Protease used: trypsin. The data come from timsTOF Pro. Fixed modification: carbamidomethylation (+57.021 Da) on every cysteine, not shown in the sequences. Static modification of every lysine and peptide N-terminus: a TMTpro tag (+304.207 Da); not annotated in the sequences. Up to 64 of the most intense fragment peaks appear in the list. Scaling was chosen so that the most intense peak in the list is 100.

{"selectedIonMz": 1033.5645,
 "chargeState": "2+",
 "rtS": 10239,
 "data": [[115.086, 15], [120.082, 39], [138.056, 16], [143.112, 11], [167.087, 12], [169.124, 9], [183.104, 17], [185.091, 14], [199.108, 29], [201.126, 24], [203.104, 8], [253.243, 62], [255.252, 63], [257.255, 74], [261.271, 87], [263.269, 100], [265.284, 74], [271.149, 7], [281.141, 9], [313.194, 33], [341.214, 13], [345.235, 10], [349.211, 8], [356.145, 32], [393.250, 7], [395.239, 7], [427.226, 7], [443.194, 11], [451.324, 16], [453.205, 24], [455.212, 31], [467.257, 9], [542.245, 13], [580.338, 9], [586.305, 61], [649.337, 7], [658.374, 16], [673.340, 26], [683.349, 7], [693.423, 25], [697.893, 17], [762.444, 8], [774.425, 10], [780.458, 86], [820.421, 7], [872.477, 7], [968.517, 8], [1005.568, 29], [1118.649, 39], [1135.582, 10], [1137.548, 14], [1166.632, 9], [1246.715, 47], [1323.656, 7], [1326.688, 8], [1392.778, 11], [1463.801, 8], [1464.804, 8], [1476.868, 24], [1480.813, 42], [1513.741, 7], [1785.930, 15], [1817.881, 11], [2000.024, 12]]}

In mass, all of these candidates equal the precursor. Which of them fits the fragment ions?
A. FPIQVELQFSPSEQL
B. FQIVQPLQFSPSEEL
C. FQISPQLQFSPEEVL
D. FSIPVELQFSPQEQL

The peptide is FQISPQLQFSPEEVL (C). Match counts for b and y ions: 0 for A, 2 for B, 10 for C and 0 for D.

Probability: 99%
Ions assigned: {"586.305": "y5", "673.340": "y6", "820.421": "y7", "580.338": "b2", "693.423": "b3", "780.458": "b4", "1005.568": "b6", "1118.649": "b7", "1246.715": "b8", "1480.813": "b10", "762.444": "b4-H2O", "1463.801": "b10-NH3", "356.145": "internal PEE", "455.212": "internal PEEV", "120.082": "imm(F)", "1464.804": "b10-NH3 iso1"}